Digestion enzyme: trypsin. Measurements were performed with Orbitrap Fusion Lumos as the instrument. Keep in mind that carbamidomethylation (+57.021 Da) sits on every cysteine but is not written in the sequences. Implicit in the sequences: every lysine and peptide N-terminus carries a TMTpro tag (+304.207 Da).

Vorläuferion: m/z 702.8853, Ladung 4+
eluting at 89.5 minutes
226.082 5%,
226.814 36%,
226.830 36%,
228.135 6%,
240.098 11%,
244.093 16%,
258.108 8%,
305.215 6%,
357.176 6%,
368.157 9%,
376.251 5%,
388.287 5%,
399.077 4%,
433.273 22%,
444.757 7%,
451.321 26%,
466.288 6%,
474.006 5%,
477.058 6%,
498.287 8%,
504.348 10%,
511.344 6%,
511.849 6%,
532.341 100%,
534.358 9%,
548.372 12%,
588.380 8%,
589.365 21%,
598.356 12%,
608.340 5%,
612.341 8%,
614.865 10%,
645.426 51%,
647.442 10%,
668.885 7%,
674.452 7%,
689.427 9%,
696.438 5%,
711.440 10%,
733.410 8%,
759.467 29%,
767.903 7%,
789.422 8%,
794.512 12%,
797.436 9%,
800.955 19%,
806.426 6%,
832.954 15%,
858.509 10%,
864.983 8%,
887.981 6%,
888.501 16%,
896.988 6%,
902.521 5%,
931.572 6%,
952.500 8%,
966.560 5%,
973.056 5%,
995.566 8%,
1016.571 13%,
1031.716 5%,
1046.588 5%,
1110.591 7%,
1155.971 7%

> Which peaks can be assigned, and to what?
- 532.341: b3
- 645.426: b4
- 759.467: b5
- 451.321: y1
- 433.273: b2
- 800.955: y11-CH4SO++
- 244.093: int(NE)
- 832.954: y11++
- 1016.571: b7
- 598.356: y2
- 794.512: y4-CH4SO
- 240.098: int(EQ-H2O)
- 504.348: a3
- 647.442: y3-CH4SO
- 711.440: y3
- 858.509: y4
- 797.436: y10++
- 534.358: y2-CH4SO
- 258.108: int(EQ)
- 612.341: y7++
- 952.500: y13-NH3++
- 733.410: y9++
- 498.287: y5++
- 995.566: y5
- 864.983: y12-CH4SO++
- 1110.591: y6
- 668.885: y8++
- 305.215: whole tag
- 357.176: int(LNE)
- 887.981: y12-H2O++
- 896.988: y12++
- 228.135: int(LN)
- 466.288: y5-CH4SO++
- 931.572: y5-CH4SO
- 376.251: b1
- 226.082: int(NE-H2O)

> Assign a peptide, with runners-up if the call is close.
AGVLNEQQAQELIDHFIM[Oxidation]K (99%)

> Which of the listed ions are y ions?
y1, y2, y3, y4, y5, y6, y7, y8, y9, y10, y11 and y12.